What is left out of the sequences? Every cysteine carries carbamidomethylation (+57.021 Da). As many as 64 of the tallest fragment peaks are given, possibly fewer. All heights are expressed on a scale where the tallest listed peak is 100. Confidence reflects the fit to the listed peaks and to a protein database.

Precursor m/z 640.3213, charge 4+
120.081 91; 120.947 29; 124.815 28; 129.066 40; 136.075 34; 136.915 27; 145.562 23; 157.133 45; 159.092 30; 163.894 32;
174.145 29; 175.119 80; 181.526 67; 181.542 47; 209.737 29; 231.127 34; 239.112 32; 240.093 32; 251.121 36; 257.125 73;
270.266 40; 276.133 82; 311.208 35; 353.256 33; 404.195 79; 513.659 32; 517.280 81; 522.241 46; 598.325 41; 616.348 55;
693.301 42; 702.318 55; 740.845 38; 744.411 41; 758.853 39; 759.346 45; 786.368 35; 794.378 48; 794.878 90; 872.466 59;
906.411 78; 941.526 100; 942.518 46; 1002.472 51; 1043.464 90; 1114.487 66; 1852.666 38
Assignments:
m/z 120.081: imm. F
m/z 175.119: y1
m/z 257.125: int. QQ
m/z 276.133: b2
m/z 404.195: b3
m/z 517.280: b4
m/z 522.241: y8++
m/z 598.325: b5-H2O
m/z 616.348: b5
m/z 693.301: y12-H2O++
m/z 702.318: y12++
m/z 744.411: b6
m/z 758.853: y13++
m/z 794.378: y14++
m/z 794.878: y14++ iso1
m/z 872.466: b7
m/z 906.411: y7
m/z 1043.464: y8
m/z 1114.487: y9
Potential peptides:
1. FQQLVQQVALGTMAHCQNLTDR | 0.99
Chemical formula: C108H176N34O34S2
Calculated monoisotopic mass: 2557.2530 Da
Precursor mass error: +1.2 ppm
Explained intensity: 53%
Bond coverage: 13 of 21
From protein: Elongation factor Ts, mitochondrial (Tsfm, Q9CZR8)
Protein positions: 133-154
Taxon: Mus musculus
Residues whose order the peaks leave open: F1-Q2, G11-M13, C16-D21

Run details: Sample: Mus musculus. Experimental condition: material: liver extracellular matrix scaffold; genotype: wild type (Mfap2+/+ littermate); treatment: carbon tetrachloride (CCl4) injection; time: 8 weeks of CCl4; extract: decellularized insoluble matrix, in-solution digest. Protease for the digest: trypsin. Data were collected with HCD fragmentation on LTQ Orbitrap Elite.